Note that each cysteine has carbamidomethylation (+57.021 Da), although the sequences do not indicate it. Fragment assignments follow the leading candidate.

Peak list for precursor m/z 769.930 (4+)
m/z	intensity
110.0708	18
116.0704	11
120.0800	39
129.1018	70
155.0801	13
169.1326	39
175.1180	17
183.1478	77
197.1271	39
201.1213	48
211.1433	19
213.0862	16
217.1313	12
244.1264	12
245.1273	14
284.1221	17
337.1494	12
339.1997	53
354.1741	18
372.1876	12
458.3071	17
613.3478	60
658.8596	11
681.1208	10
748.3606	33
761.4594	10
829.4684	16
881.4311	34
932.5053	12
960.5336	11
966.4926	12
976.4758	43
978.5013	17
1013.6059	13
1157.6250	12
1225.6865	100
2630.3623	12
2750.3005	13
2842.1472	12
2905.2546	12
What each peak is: 120.0800 [imm. F], 175.1180 [y1], 244.1264 [AAT internal], 284.1221 [PDA internal], 339.1997 [PIQ internal], 372.1876 [NGVT internal], 458.3071 [y4], 613.3478 [y12^2], 1013.6059 [y10], 1157.6250 [b11], 1225.6865 [y12]
First choice: KLAQNGVTTPFPIQAATIPDALAGKDILGR
Est. probability: 60%
Alternative assignments: none

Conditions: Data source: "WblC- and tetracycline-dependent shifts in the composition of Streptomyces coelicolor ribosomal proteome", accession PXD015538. The specimen is from Streptomyces coelicolor A3(2). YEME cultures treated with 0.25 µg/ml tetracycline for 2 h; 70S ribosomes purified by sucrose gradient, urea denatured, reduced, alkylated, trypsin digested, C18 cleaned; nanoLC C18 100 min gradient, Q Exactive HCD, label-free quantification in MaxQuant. Conditions of this sample: strain: A3(2); material: 70S ribosome fraction; genotype: wild type; treatment: untreated. Digestion enzyme: trypsin. Fragment spectra were generated by HCD and measured on Q Exactive.